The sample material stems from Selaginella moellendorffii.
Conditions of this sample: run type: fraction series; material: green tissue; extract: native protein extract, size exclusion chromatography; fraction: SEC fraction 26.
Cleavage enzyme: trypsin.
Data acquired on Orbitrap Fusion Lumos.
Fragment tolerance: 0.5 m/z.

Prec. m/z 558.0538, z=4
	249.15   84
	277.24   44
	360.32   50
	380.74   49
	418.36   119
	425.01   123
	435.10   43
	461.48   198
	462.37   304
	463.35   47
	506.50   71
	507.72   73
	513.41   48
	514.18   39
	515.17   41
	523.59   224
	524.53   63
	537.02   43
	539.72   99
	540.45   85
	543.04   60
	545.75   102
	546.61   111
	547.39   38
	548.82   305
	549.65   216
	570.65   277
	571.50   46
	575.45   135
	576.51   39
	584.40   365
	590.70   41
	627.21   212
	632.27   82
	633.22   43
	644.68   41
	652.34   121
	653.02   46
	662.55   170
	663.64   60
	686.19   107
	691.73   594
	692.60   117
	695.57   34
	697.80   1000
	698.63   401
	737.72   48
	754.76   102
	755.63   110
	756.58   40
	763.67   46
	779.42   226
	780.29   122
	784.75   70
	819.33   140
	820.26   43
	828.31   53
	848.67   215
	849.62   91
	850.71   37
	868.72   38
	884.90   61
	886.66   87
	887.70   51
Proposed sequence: AHAIHPITAVQLEWSLWTR (firm)
Calculated mass: 2228.1855 Da
Precursor error: +0.3 ppm
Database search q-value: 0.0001
Order not fixed by the main ion series: A1-V10, T18-R19
Assigned peaks:
* 425.01 = y6++
* 461.48 = b13+++
* 462.37 = y3+
* 463.35 = y3+ isotope
* 506.50 = b10++
* 523.59 = b14+++
* 570.65 = b11++
* 575.45 = y4+
* 576.51 = y4+ isotope
* 627.21 = b12++
* 652.34 = b17+++
* 662.55 = y5+
* 663.64 = y5+ isotope
* 686.19 = y11-H2O++ or b18+++
* 691.73 = b13++
* 784.75 = b14++
* 848.67 = y6+
* 849.62 = y6+ isotope